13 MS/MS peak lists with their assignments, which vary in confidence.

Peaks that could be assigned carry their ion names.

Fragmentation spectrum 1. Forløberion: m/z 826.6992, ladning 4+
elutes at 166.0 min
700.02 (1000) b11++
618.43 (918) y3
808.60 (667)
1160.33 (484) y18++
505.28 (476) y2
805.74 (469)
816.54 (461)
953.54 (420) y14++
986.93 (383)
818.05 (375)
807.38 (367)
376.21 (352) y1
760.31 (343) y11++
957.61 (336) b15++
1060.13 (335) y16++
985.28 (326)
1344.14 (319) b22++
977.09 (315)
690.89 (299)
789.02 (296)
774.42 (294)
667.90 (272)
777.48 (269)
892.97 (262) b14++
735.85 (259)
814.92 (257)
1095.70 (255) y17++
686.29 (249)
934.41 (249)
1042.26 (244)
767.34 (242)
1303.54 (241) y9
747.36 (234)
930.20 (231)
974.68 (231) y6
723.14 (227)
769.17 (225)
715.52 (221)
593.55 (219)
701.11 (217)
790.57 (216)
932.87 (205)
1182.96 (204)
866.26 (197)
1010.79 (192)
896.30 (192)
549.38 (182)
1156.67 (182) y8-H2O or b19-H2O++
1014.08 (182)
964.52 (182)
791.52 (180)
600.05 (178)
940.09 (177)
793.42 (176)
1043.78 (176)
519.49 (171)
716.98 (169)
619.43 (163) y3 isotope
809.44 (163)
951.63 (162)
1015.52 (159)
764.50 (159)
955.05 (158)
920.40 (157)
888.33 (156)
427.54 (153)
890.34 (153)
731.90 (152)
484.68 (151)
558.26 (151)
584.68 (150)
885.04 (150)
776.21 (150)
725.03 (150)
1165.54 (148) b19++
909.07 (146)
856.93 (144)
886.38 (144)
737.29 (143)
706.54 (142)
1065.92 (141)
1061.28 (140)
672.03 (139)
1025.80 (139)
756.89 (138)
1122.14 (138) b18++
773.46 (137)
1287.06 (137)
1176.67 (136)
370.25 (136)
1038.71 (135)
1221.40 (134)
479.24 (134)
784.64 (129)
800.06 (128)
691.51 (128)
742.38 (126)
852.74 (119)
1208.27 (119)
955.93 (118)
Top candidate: K(+229.16)LENTGIEANVLC(+57.02)LESEISENILEK(+229.16), probability 95%
Neutral mass: 3302.768 Da

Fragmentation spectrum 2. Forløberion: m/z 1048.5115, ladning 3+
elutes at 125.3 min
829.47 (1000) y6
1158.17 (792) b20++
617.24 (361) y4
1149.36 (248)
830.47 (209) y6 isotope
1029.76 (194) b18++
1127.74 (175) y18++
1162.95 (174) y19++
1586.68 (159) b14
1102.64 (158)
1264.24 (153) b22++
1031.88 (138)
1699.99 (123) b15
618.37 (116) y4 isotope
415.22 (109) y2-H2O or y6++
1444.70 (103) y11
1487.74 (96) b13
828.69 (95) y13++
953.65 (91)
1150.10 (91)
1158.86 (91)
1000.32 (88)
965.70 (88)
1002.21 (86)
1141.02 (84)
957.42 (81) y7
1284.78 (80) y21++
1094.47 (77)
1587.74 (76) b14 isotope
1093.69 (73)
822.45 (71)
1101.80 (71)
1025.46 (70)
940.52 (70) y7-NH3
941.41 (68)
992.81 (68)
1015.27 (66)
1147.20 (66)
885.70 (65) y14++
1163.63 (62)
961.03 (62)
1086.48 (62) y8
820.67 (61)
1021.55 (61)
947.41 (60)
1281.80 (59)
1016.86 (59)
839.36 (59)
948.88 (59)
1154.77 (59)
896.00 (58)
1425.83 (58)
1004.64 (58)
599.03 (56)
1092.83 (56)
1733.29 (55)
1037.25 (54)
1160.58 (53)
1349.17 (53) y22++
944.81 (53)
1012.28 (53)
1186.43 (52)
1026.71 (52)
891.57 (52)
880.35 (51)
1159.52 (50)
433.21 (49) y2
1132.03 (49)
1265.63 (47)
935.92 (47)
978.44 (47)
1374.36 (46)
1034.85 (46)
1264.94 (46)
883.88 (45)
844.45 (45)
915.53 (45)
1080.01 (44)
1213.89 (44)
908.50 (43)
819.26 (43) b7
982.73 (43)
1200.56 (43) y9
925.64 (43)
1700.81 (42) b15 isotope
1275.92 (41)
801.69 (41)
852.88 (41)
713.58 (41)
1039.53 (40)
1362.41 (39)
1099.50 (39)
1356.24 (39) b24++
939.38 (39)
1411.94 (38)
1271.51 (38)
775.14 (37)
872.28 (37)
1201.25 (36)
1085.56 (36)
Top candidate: FGELEGWAPSHYLVLDENEQPDPSGK(+229.16), probability 99%
Neutral mass: 3142.513 Da

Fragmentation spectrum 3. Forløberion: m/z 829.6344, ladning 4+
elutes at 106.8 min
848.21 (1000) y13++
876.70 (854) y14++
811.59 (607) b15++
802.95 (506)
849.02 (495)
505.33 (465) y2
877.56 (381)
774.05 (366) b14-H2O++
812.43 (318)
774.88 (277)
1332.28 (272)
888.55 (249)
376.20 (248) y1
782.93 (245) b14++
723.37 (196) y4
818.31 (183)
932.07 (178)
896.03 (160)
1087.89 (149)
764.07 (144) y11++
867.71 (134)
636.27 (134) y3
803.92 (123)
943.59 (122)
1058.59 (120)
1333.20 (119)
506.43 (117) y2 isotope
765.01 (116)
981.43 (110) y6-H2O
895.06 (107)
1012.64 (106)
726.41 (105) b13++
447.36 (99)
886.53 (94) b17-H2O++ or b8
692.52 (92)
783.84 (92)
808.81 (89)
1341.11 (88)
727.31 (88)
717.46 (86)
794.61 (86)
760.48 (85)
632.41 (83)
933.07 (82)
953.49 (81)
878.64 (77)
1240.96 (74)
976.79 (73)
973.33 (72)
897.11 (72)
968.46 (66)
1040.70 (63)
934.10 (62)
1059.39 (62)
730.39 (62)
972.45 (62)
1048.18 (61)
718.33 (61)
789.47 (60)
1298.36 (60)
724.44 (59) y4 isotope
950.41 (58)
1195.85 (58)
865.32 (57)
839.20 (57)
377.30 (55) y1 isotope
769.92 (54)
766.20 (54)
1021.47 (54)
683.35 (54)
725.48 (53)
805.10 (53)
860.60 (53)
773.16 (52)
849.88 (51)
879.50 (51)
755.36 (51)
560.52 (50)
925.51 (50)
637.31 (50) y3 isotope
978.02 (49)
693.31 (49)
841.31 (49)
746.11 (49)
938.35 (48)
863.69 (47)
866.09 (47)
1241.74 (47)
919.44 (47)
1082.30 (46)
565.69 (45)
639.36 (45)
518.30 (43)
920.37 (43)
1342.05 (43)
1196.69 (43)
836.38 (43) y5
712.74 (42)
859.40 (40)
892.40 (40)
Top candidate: NSMHVDMADEAYSIGPAPSQQSYLSMEK(+229.16), probability 99%
Neutral mass: 3314.508 Da

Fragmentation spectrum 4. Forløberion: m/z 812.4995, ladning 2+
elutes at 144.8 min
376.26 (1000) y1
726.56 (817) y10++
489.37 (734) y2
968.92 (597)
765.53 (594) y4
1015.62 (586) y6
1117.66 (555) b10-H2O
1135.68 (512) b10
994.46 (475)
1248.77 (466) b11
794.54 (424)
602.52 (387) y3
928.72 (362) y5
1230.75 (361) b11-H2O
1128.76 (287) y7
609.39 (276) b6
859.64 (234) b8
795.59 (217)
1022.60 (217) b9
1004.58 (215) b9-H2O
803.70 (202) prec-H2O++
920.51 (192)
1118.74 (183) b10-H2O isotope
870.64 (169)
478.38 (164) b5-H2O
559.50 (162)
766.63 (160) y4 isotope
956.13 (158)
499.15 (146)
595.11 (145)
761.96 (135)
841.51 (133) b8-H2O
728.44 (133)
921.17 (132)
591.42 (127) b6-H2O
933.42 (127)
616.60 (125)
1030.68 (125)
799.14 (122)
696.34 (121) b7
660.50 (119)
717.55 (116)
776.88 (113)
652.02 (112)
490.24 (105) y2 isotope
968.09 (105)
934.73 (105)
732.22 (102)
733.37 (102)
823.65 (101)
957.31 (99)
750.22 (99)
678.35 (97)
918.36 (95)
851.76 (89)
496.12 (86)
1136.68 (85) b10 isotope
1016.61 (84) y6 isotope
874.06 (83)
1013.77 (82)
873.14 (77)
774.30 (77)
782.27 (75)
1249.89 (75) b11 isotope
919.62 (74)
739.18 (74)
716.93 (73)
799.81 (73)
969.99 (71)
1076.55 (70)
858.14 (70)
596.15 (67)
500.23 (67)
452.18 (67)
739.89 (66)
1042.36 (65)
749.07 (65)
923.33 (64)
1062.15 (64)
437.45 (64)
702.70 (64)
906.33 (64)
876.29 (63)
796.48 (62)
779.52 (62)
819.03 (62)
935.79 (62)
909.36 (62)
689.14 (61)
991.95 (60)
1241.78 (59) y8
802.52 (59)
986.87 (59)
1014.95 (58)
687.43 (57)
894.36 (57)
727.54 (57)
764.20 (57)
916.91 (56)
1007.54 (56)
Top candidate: TAPLLLSYYLIK(+229.16), probability 99%
Neutral mass: 1622.984 Da

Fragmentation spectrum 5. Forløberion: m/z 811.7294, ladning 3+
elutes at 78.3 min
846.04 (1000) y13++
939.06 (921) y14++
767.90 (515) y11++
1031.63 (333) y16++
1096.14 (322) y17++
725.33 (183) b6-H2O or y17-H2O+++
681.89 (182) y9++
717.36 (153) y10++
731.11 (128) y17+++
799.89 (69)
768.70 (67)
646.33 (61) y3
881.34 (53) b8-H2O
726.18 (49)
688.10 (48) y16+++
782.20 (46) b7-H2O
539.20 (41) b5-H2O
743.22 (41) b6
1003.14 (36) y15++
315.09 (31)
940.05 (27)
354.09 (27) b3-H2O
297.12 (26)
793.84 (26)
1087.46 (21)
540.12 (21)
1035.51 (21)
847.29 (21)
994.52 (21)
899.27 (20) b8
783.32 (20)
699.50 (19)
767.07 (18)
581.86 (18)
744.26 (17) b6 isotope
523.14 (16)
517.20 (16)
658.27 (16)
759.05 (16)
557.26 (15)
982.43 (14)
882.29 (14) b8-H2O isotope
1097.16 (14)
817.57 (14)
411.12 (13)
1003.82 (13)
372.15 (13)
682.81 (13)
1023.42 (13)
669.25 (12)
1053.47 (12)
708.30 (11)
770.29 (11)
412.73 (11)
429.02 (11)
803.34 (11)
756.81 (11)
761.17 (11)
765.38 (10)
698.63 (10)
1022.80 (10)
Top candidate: EIEGQWGVTAAEEEEENK(+229.16)R, probability 99%
Neutral mass: 2432.166 Da

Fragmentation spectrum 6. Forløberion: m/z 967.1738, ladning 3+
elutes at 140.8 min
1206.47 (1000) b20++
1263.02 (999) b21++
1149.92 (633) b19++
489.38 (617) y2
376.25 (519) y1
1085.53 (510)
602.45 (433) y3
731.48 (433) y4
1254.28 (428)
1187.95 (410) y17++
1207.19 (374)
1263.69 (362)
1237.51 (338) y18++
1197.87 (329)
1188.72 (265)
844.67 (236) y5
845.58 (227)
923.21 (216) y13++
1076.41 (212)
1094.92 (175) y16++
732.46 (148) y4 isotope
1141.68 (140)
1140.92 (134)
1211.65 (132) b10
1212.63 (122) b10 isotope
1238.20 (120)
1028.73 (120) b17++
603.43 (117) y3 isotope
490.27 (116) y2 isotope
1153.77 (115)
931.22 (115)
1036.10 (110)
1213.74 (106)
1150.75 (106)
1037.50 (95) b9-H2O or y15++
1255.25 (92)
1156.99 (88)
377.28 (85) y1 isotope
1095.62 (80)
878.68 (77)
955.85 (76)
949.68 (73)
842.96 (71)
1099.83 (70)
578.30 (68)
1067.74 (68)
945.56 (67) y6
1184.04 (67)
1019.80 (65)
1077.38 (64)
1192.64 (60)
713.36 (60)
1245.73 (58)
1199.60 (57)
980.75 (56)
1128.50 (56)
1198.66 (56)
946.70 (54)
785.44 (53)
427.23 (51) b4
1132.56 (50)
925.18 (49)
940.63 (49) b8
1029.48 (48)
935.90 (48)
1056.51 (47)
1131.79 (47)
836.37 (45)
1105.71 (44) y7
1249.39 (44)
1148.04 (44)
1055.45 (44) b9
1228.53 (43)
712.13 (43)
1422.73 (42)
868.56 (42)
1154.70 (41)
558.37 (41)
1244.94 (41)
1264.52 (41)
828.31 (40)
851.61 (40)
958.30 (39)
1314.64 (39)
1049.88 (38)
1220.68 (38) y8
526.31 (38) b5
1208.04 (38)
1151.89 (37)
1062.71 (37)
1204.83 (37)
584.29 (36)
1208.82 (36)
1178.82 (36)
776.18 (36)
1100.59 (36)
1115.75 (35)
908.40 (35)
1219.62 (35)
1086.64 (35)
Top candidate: VNNVVWDLDRPLEEDC(+57.02)TLELLK(+229.16), probability 99%
Neutral mass: 2898.500 Da

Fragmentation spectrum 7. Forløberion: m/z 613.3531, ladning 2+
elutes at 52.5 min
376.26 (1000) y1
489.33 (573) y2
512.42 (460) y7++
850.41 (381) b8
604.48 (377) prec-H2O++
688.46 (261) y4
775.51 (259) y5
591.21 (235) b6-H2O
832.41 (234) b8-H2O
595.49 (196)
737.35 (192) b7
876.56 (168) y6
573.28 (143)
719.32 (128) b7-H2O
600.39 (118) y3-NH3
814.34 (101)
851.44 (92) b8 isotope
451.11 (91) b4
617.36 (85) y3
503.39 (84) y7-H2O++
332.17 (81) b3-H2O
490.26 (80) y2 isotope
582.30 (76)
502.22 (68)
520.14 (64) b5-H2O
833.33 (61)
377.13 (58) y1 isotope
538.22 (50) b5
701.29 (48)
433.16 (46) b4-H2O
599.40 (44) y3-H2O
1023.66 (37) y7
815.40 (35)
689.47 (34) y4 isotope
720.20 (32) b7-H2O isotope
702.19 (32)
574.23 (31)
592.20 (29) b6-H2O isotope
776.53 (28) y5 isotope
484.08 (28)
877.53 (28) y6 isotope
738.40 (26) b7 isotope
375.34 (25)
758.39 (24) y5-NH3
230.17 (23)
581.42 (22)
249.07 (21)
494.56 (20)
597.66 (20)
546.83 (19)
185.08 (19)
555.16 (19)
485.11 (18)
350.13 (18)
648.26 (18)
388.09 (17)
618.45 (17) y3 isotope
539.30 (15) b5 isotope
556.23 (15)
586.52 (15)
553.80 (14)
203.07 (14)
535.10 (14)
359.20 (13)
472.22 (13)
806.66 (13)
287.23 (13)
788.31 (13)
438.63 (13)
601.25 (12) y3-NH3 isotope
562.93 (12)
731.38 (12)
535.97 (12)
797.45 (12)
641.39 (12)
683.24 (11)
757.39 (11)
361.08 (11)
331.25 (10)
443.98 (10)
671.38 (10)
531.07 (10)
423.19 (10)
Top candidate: TTFTSAQLK(+229.16), probability 99%
Neutral mass: 1224.692 Da

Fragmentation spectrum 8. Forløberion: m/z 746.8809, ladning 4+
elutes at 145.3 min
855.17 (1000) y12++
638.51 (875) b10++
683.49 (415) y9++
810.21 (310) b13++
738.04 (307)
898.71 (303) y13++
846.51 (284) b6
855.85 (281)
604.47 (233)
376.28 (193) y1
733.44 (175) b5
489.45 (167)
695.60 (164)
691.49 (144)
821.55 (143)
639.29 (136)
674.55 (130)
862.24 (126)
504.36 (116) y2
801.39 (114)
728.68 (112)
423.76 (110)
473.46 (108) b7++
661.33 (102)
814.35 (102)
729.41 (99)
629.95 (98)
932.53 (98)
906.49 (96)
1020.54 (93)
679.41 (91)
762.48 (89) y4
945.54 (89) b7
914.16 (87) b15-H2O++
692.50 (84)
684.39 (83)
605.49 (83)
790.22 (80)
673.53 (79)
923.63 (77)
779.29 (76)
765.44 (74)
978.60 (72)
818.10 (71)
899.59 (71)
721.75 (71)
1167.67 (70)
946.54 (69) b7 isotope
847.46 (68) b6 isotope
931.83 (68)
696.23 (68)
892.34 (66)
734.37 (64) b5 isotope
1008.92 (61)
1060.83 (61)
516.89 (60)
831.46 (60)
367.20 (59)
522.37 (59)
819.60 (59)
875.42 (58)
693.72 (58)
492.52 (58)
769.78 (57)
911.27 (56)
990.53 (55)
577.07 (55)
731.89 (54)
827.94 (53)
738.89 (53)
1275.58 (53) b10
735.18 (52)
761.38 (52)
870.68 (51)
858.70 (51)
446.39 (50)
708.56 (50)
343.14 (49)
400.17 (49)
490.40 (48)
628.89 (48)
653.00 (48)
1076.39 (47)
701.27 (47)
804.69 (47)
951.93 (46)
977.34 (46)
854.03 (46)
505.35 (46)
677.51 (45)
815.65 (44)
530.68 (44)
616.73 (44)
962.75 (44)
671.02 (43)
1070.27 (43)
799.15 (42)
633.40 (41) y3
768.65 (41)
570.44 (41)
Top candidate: (+229.16)-GVFEAIVDQSPFVPEETM(+15.99)EEQK(+229.16) picked at isotope +1, probability 99%
Neutral mass: 2983.494 Da (M+1 peak)

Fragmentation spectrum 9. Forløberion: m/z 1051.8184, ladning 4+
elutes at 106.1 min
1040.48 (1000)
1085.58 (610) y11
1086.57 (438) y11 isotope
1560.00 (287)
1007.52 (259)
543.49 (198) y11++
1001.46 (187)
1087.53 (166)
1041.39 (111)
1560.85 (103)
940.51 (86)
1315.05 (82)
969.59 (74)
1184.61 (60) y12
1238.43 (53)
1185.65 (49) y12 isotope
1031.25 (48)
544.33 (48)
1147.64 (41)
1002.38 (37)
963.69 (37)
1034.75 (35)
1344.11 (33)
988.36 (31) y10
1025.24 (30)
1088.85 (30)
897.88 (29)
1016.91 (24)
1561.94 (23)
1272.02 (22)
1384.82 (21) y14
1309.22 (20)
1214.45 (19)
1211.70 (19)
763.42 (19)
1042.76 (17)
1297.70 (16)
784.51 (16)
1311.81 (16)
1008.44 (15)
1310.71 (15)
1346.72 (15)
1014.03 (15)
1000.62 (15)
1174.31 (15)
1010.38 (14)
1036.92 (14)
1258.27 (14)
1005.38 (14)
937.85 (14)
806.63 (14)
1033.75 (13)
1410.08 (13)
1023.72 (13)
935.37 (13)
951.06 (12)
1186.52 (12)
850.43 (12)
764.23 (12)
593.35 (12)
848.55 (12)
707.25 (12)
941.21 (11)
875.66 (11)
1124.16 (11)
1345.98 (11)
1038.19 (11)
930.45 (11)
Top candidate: (+229.16)-AETEHNK(+229.16)EVAPQVSLLTQGGAAQSLVPPGASLATESR picked at isotope +2, probability 80%
Neutral mass: 4203.244 Da (M+2 peak)

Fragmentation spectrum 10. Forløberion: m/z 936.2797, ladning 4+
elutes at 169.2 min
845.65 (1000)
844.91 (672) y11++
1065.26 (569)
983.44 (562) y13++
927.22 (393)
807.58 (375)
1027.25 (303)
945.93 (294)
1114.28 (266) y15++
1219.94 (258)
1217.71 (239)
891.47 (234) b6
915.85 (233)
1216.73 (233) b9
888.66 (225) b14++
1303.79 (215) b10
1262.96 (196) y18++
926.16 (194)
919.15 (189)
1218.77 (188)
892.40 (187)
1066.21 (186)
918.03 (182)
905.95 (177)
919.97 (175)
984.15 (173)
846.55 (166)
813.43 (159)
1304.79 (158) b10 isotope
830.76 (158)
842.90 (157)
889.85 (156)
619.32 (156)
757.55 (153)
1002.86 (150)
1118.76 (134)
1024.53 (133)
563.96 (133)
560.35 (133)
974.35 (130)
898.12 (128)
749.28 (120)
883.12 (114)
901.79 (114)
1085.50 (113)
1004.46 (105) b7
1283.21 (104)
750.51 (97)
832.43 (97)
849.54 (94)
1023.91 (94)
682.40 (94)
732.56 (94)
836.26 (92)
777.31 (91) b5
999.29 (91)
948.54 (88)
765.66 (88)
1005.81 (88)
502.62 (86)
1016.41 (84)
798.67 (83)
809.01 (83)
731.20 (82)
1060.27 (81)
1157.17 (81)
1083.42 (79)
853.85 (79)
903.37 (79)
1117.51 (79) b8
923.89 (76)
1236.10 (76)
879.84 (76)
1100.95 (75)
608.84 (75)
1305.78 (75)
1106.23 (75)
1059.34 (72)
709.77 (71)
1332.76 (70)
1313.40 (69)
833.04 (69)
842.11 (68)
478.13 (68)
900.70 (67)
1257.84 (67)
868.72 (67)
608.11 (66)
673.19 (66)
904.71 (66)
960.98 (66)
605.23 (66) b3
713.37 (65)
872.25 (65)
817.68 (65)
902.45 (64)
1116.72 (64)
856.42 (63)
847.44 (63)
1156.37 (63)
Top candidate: (+229.16)-IM(+15.99)DATNILVSPLVYLYPDIPK(+229.16)EEAFGK(+229.16) picked at isotope +2, probability 98%
Neutral mass: 3741.090 Da (M+2 peak)

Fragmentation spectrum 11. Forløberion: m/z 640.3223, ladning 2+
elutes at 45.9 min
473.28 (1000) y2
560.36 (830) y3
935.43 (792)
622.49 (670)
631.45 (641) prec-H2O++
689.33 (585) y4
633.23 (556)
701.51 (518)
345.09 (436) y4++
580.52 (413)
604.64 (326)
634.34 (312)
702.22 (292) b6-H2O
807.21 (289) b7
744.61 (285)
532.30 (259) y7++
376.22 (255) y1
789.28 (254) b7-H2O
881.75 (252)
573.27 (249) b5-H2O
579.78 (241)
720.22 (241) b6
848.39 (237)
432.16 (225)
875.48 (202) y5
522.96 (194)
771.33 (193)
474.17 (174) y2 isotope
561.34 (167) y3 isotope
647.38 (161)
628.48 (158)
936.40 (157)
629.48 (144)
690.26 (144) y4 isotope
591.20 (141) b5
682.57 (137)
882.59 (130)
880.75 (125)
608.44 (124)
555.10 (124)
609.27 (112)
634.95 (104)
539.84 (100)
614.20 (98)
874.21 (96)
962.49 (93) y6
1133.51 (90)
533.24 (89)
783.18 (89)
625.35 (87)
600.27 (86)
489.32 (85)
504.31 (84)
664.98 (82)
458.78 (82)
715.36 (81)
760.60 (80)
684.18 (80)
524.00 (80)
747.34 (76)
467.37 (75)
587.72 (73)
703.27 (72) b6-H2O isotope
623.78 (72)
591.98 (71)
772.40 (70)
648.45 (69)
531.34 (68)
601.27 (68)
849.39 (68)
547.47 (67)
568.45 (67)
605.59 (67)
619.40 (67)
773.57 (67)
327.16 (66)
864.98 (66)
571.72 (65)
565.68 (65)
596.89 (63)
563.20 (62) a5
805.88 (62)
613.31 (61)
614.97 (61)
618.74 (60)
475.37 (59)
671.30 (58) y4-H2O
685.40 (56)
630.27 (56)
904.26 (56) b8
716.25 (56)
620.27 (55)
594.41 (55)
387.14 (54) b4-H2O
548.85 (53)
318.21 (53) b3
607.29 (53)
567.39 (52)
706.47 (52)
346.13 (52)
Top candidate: SETSWESPK(+229.16), probability 99%
Neutral mass: 1278.630 Da

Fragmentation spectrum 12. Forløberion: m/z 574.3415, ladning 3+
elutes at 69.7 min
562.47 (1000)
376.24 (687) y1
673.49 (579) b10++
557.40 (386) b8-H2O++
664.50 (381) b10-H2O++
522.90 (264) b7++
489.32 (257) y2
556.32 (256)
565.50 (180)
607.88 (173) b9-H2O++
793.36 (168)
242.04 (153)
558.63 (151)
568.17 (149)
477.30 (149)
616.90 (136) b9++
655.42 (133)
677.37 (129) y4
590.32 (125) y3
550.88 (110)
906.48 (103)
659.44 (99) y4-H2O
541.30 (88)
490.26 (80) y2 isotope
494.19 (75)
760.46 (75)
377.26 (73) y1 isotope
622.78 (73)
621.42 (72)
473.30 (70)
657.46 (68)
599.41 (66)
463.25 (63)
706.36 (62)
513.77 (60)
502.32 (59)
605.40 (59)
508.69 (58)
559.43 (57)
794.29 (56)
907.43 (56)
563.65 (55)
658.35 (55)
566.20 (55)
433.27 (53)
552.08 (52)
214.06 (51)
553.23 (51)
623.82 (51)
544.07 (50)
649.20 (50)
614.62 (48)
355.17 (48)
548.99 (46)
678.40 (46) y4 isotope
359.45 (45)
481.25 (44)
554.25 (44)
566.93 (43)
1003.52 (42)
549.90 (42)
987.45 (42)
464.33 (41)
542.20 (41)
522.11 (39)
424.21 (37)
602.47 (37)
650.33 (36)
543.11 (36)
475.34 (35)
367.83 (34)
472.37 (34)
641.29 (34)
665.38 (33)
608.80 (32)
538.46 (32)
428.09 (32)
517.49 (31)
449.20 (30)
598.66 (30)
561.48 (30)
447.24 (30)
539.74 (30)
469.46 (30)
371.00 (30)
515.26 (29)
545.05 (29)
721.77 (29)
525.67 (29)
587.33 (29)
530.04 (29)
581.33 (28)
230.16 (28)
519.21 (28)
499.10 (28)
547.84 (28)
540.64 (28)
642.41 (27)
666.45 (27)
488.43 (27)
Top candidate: EK(+229.16)DLTEVSTLK(+229.16), probability 70%
Neutral mass: 1720.003 Da

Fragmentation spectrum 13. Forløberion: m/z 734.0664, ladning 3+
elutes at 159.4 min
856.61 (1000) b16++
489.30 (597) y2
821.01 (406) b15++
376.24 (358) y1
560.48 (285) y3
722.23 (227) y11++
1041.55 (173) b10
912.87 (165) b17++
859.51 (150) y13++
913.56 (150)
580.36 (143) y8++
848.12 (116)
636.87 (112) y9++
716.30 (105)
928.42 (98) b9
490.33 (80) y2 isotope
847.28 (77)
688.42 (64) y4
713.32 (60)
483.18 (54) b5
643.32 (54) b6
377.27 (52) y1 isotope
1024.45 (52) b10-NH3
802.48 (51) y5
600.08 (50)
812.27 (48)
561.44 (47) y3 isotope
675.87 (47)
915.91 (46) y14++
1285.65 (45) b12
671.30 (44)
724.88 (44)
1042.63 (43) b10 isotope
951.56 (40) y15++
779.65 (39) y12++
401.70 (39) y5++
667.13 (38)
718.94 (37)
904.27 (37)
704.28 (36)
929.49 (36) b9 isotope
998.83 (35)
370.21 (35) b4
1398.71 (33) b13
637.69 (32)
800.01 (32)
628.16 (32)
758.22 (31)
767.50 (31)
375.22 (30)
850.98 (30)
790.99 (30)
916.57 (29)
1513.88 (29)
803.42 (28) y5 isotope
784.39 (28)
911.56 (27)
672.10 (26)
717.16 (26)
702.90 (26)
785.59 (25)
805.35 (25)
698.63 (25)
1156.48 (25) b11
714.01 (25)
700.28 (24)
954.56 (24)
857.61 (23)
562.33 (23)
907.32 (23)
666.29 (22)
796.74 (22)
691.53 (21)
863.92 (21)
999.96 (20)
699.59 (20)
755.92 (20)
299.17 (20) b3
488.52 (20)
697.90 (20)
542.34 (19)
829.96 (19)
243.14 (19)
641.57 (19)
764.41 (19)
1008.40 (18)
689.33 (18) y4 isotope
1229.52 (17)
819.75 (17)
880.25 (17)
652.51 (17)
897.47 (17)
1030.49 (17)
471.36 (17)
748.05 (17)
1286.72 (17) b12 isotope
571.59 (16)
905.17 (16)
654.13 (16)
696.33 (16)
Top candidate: ALNALC(+57.02)DGLIDELNQALK(+229.16), probability 99%
Neutral mass: 2199.177 Da

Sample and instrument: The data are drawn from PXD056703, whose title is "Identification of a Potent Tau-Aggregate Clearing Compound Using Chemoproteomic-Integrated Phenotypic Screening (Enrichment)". Sample organism: Homo sapiens. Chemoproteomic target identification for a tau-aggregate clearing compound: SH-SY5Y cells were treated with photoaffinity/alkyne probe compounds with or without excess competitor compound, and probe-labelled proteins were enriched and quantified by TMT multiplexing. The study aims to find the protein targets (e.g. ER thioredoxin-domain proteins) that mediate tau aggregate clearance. Recorded for this sample: strain: SH-SY5Y; material: cell lysate; extract: streptavidin enrichment of probe-labelled proteins. For digestion, trypsin was used. Spectra were acquired by CID fragmentation; the instrument was Orbitrap Fusion Lumos. MS2 resolution: low (0.5 m/z tolerance).